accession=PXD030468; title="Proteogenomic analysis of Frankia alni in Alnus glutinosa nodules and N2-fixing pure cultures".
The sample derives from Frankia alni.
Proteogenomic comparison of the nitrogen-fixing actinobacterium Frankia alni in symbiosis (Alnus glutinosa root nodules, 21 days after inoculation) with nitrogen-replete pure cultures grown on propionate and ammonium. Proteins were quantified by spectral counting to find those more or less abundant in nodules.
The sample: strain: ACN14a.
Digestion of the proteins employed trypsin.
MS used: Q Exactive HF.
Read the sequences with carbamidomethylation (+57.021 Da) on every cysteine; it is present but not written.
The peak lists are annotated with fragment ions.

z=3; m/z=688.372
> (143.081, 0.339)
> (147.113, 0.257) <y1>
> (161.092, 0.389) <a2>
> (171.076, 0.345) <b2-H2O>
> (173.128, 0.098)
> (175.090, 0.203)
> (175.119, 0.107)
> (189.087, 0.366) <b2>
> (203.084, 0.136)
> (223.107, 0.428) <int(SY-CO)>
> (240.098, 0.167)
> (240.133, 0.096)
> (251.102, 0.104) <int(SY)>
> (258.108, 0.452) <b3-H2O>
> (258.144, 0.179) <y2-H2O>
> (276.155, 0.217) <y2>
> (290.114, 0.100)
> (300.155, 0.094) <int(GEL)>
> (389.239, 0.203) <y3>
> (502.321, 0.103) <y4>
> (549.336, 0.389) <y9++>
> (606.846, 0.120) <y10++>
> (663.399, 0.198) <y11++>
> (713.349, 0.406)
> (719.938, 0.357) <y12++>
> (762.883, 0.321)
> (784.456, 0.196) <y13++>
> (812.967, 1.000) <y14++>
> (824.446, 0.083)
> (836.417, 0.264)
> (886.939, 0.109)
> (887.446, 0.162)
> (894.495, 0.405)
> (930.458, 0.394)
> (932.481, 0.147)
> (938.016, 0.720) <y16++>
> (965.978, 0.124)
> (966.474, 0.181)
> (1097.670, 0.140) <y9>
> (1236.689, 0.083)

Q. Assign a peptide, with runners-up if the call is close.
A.
  STSYGELLDTRPQIIIEK: 99%

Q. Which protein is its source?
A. Large ribosomal subunit protein uL13 (rplM, Q0RRN9), residues 73 to 90.

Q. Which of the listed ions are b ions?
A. b2.

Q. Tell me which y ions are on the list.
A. y1, y2, y3, y4, y9, y10, y11, y12, y13, y14 and y16.